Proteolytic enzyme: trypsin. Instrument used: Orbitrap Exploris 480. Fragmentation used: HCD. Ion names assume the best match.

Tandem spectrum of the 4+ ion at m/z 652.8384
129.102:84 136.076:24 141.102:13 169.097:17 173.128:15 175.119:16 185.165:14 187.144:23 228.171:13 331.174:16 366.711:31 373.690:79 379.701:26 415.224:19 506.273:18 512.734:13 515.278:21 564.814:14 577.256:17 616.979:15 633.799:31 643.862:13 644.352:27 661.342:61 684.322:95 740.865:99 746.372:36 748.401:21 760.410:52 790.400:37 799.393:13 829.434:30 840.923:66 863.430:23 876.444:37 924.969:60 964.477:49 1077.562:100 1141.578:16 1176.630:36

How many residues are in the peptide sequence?
22 amino acid residues.

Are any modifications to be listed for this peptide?
No, nothing to report.

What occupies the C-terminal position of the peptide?
R (arginine).

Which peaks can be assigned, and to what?
136.076 -> imm. Y | 141.102 -> int PA-CO | 169.097 -> int PA | 175.119 -> y1 | 331.174 -> b5^2 | 373.690 -> y6^2 | 506.273 -> b9-H2O^2 | 512.734 -> y8^2 | 515.278 -> b9^2 | 564.814 -> b10^2 | 577.256 -> y9^2 | 616.979 -> y16^3 | 633.799 -> y10^2 | 661.342 -> b5 | 684.322 -> y11^2 | 740.865 -> y12^2 | 746.372 -> y6 | 760.410 -> b6 | 790.400 -> y13^2 | 840.923 -> y14^2 | 876.444 -> y15^2 | 924.969 -> y16^2

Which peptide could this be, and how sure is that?
- RNKFDVPATVLTIEYDPNRTCR | 99%
Further peaks fit a co-eluting peptide: KVLTDMESLIR/2 at m/z 652.87, with 228.171 -> b2 | 748.401 -> y6 | 863.430 -> y7 | 964.477 -> y8 | 1077.562 -> y9 | 1176.630 -> y10